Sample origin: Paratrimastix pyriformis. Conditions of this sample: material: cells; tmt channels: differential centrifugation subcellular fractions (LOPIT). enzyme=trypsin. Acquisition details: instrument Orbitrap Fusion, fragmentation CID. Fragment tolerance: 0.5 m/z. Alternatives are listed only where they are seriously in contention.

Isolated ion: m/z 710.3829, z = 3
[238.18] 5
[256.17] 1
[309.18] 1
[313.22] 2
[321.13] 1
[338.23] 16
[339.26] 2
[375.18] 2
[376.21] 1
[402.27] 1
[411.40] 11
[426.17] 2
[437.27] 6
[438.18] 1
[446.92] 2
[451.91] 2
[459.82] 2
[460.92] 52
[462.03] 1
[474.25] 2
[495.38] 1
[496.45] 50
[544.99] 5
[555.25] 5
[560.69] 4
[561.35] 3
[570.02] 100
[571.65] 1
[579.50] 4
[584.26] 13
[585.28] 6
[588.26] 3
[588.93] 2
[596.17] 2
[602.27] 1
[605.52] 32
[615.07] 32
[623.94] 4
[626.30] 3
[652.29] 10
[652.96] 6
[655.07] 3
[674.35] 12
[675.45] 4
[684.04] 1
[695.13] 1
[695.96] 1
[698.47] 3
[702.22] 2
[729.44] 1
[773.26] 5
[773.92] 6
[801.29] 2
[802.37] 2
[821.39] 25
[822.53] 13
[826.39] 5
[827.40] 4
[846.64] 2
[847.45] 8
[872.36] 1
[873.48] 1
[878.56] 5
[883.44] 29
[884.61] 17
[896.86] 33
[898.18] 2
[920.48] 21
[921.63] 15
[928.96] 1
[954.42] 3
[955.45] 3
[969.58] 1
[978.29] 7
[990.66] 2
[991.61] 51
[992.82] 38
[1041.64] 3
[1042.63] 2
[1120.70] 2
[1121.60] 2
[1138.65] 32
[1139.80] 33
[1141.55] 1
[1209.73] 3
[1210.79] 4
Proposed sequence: [+229.1629]-MLAEFVAPSAGLEFVYR (secure, 99%)
Modified residues: a TMT 6/10/11-plex tag on the N-terminus
Chemical formula: C97[13C]4H154N21[15N]O26S
Precursor mass error: +1.8 ppm
Intensity explained: 75%
Cleavages seen: 11 of 16
Protein's organism: Paratrimastix pyriformis
Observed mass: 2128.127 Da
Stretches of unproven order: M1-E4, L12-E13, Y16-R17
Peaks accounted for: 338.23 is y(2) +YR; 437.27 is y(3) +V; 584.26 is y(4) +F; 826.39 is y(6) +LE; 883.44 is y(7) +G; 954.42 is y(8) +A; 1041.64 is y(9) +S; 1138.65 is y(10) +P; 570.02 is y(10) 2+; 1209.73 is y(11) +A; 605.52 is y(11) 2+; 655.07 is y(12) 2+ +V; 674.35 is b(4); 821.39 is b(5) +F; 411.40 is b(5) 2+; 920.48 is b(6) +V; 460.92 is b(6) 2+; 991.61 is b(7) +A; 496.45 is b(7) 2+; 544.99 is b(8) 2+ +P; 588.26 is b(9) 2+ +S; 623.94 is b(10) 2+ +A; 652.29 is b(11) 2+ +G; 896.86 is b(15) 2+; 615.07 is b(10)-H2O 2+; 438.18 is y(3) isotope; 585.28 is y(4) isotope; 675.45 is b(4) isotope; 822.53 is b(5) isotope; 884.61 is y(7) isotope; 921.63 is b(6) isotope; 1042.63 is y(9) isotope